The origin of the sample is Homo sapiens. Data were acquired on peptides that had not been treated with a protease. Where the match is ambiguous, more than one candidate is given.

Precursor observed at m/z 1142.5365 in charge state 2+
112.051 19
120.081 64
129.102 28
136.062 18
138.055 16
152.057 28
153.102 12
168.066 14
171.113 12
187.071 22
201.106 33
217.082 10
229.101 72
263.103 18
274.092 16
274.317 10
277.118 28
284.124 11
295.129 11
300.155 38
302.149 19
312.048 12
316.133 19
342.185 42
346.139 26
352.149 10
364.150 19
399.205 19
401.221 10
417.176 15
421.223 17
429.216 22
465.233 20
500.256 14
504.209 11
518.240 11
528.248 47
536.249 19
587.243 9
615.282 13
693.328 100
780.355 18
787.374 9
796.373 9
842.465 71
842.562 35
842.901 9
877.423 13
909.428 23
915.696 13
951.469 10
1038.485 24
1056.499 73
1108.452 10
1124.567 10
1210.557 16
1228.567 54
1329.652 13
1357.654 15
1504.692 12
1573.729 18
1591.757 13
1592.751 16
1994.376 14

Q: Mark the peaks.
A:
295.129  y2
352.149  y3
465.233  y4
693.328  y6
780.355  y7
1228.567  y11
263.103  b2
364.150  b3
909.428  b9
1056.499  b10
1210.557  b12
1357.654  b13
1504.692  b14
1591.757  b15
796.373  b15^2
277.118  y2-18
346.139  b3-18
417.176  b4-18
504.209  b5-18
1038.485  b10-18
1573.729  b15-18
787.374  b15-18^2
1329.652  a13
171.113  internal LG
187.071  internal GE
201.106  internal PM-28
217.082  internal DT
229.101  internal PM
300.155  internal LGE
302.149  internal FPG
316.133  internal SPM
342.185  internal PML
399.205  internal PMLG
429.216  internal SPML
528.248  internal PMLGE
536.249  internal PGFFS
120.081  immonium F
1592.751  b15 M+1

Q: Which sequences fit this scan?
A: FDTASTGKTFPGFFSPMLGEF
Assignment confidence: 99%
Competing matches: none

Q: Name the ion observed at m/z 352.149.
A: Peak m/z 352.149 -> y3: the last 3 residues (GEF), charge 1+.